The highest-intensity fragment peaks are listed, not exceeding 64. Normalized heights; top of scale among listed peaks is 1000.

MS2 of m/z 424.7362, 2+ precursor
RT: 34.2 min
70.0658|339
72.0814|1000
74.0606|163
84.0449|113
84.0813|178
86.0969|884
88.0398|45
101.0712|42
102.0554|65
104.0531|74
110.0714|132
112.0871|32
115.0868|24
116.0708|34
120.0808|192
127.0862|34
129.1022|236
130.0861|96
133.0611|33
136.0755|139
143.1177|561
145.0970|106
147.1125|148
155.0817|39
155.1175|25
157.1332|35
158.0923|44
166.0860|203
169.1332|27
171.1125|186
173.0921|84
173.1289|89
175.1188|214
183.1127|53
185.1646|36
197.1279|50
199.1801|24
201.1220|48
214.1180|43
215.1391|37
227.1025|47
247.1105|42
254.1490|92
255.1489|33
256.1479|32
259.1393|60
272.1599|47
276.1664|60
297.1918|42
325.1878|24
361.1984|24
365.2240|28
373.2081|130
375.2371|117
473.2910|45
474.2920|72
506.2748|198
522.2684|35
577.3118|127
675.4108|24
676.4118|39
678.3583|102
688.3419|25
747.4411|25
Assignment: GLTAMVTR (99%)
Elemental formula: C35H65N11O11S
Precursor error: -0.9 ppm
Explained intensity: 61%
Backbone bonds with an ion: 6 of 7
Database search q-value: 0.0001
Source protein: 30S ribosomal protein S15 (PANT1444_LOCUS8162, A0A7S0EHK2)
Protein positions: 144-151
Species: Phaeocystis antarctica
Residues the ladder does not order: G1-L2
Matched peaks: 72.0814 is immonium V, 74.0606 is immonium T, 86.0969 is immonium L/I, 104.0531 is immonium M, 112.0871 is immonium R-17, 143.1177 is a2, 145.0970 is int TA-28, 155.0817 is int TA-18, 158.0923 is y1-17, 171.1125 is b2, 173.0921 is int TA, 173.1289 is int VT-28, 175.1188 is y1, 183.1127 is int VT-18, 197.1279 is int LT-18, 201.1220 is int VT, 215.1391 is int LT, 254.1490 is b3-18, 259.1393 is y2-17, 272.1599 is b3, 276.1664 is y2, 325.1878 is b4-18, 375.2371 is y3, 506.2748 is y4, 577.3118 is y5, 678.3583 is y6

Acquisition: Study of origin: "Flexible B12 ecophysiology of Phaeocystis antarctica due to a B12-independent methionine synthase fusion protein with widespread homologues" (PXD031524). Sample origin: Phaeocystis antarctica. Peptides were produced with trypsin as the protease. Recorded on Q Exactive.